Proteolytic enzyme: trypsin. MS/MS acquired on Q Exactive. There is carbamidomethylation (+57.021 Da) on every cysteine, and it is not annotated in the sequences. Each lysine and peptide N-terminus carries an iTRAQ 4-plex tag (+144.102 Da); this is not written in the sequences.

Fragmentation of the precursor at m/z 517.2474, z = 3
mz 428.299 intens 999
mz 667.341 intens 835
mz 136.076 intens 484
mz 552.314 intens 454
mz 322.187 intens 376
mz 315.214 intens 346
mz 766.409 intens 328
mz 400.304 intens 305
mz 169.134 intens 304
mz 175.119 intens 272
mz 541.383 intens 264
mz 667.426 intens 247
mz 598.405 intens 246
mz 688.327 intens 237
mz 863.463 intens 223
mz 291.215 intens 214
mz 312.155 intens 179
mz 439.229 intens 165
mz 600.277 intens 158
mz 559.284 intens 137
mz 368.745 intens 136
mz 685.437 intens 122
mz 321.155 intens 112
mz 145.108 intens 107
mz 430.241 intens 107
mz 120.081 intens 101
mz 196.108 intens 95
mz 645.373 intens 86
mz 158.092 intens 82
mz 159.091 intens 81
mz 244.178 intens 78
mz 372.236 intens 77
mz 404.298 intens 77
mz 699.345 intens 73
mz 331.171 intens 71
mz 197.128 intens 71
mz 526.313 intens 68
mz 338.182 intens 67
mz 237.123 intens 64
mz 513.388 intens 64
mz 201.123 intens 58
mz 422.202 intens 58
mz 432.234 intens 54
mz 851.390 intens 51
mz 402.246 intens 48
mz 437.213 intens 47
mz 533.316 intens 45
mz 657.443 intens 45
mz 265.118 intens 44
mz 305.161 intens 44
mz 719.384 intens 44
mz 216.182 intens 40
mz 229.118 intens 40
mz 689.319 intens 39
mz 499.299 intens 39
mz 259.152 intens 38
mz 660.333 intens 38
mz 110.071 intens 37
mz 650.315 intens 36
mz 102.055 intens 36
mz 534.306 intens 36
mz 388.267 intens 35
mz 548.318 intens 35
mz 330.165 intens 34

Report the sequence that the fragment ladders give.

For the precursor at m/z 517.2474 in charge state 3+, the neutral mass is 1548.720 Da.

Series: y; read from: C-terminus; start: water plus a proton (19.018):
y1 175.119: +156.101 = R
y2 322.187: +147.068 = F
y3 437.213: +115.026 = D
y4 600.277: +163.064 = Y
y5 699.345: +99.068 = V
Gap between the last y ion and the whole peptide (MH+): 850.38 = an unresolved gap

b ladder (N-terminus first), start = proton (1.007):
b? 331.171: +330.164 = a gap that fits W, or A + D, or E + G, after taking off the terminal +144.10 (order open)
b? 430.241: +99.070 = V
b? 559.284: +129.043 = E
b? 688.327: +129.043 = E
b? 851.390: +163.063 = Y

Putting the steps together: [330.164 Da]VEEYVYDFR. This is not a full sequence.

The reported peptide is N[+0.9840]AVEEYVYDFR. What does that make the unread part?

Gap 330.164 -> [+144.1021]-N[+0.9840]A (330.166)
Whole peptide: calculated 1548.722 Da, measured 1548.720.

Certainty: strong
Fragment matches:
- 102.055: imm(E)
- 120.081: imm(F)
- 136.076: imm(Y)
- 145.108: intact tag
- 158.092: y1-NH3
- 175.119: y1
- 305.161: y2-NH3
- 322.187: y2
- 331.171: b2
- 402.246: a3
- 430.241: b3
- 437.213: y3
- 559.284: b4
- 600.277: y4
- 660.333: a5
- 688.327: b5
- 699.345: y5
- 851.390: b6